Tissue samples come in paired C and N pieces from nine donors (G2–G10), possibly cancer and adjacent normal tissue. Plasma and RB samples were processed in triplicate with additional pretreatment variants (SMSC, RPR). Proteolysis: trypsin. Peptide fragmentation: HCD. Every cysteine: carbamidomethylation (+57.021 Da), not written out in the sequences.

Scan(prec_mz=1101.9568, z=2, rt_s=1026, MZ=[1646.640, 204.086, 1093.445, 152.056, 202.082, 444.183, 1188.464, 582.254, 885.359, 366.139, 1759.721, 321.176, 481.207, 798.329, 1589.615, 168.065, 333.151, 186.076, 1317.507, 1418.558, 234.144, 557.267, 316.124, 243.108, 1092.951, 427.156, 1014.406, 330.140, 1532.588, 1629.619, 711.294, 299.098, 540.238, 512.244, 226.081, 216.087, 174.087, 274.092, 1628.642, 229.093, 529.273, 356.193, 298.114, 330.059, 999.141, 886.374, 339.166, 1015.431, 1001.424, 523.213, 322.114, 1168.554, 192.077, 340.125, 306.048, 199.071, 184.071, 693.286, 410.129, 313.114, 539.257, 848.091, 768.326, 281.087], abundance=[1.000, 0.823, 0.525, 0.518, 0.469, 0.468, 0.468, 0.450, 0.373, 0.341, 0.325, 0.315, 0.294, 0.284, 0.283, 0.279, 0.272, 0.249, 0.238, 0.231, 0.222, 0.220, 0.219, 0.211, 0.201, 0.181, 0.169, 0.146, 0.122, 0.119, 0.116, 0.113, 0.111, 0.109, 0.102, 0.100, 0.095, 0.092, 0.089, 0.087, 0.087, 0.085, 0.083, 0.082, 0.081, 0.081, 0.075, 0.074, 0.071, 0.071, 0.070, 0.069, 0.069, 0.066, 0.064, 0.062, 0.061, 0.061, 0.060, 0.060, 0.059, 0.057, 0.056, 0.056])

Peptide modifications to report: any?
Modifications to report: none.

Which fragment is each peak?
234.144: y2 +SK
321.176: y3 +S
481.207: y4 +C
582.254: y5 +T
711.294: y6 +E
798.329: y7 +S
885.359: y8 +S
1014.406: y9 +E
1188.464: y11 +SS
1317.507: y12 +E
1418.558: y13 +T
1532.588: y14 +N
1589.615: y15 +G
1646.640: y16 +G
1759.721: y17 +L
1001.424: y19^2 +NQ
202.082: b2 +NS
316.124: b3 +N
444.183: b4 +Q
557.267: b5 +L
693.286: y6-H2O
1628.642: y16-H2O
1629.619: y16-NH3
184.071: b2-H2O
298.114: b3-H2O
299.098: b3-NH3
427.156: b4-NH3
539.257: b5-H2O
540.238: b5-NH3
768.326: b8-NH3
174.087: a2
529.273: a5
1092.951: p-H2O^2
1093.445: p-NH3^2
229.093: int. GGN
243.108: int. NQ
330.140: int. SNQ
356.193: int. NQL

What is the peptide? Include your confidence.
NSNQLGGNTESSESSETCSSK (0.99)